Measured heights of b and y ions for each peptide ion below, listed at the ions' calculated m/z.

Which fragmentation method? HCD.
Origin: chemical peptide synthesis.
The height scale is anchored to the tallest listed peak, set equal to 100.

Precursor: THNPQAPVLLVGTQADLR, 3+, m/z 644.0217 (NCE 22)
175.12 3 = y1 / 239.11 5 = b2 / 288.20 12 = y2 / 352.19 2 = y6^2+ / 353.16 3 = b3 / 373.68 5 = b7^2+ / 403.23 5 = y3 / 423.22 12 = b8^2+ / 430.24 13 = y8^2+ / 474.27 11 = y4 /
479.76 62 = b9^2+ / 486.78 7 = y9^2+ / 536.30 96 = b10^2+ / 543.32 3 = y10^2+ / 578.27 1 = b5 / 585.84 32 = b11^2+ / 602.33 11 = y5 / 614.35 10 = b12^2+ / 641.38 3 = y12^2+ / 649.31 12 = b6 /
664.87 3 = b13^2+ / 703.37 20 = y6 / 728.90 1 = b14^2+ / 760.39 100 = y7 / 764.42 4 = b15^2+ / 789.45 1 = y15^2+ / 845.43 19 = b8 / 859.46 38 = y8 / 958.51 36 = b9 / 972.55 11 = y9 /
1071.59 27 = b10 / 1085.63 4 = y10 / 1170.66 4 = b11 / 1227.68 1 = b12

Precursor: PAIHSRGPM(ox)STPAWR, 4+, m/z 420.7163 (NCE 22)
169.10 3 = b2 / 175.12 1 = y1 / 210.12 2 = b4^2+ / 265.15 30 = y4^2+ / 321.83 18 = b9^3+ / 350.84 7 = b10^3+ / 360.20 1 = b7^2+ / 361.20 8 = y2 / 384.53 5 = b11^3+ / 408.73 1 = b8^2+ /
432.24 11 = y3 / 482.25 24 = b9^2+ / 525.76 16 = b10^2+ / 528.27 2 = y14^3+ / 529.29 100 = y4 / 576.28 12 = b11^2+ / 630.34 1 = y5 / 631.31 1 = y11^2+ / 717.37 2 = y6

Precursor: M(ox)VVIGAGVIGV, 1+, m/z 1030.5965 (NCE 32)
247.11 41 = b2 / 288.19 9 = y3 / 346.18 100 = b3 / 459.26 24 = b4 / 516.29 13 = b5 / 572.34 5 = y7 / 587.32 16 = b6 / 644.34 46 = b7 / 685.42 7 = y8 / 743.41 35 = b8 /
856.50 5 = b9

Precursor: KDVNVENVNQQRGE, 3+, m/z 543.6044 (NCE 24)
148.06 6 = y1 / 205.08 8 = y2 / 244.13 2 = b2 / 245.12 2 = y4^2+ / 278.66 1 = b5^2+ / 309.15 9 = y5^2+ / 343.18 13 = b6^2+ / 361.18 18 = y3 / 366.18 28 = y6^2+ / 400.20 34 = b7^2+ /
415.71 14 = y7^2+ / 449.74 20 = b8^2+ / 457.24 14 = b4 / 472.73 7 = y8^2+ / 489.24 45 = y4 / 506.76 9 = b9^2+ / 537.25 5 = y9^2+ / 556.31 45 = b5 / 570.79 11 = b10^2+ / 617.30 53 = y5 /
634.82 2 = b11^2+ / 685.35 29 = b6 / 712.87 12 = b12^2+ / 731.34 100 = y6 / 741.38 6 = b13^2+ / 799.39 77 = b7 / 830.41 8 = y7 / 898.46 23 = b8 / 944.45 9 = y8 / 1012.51 5 = b9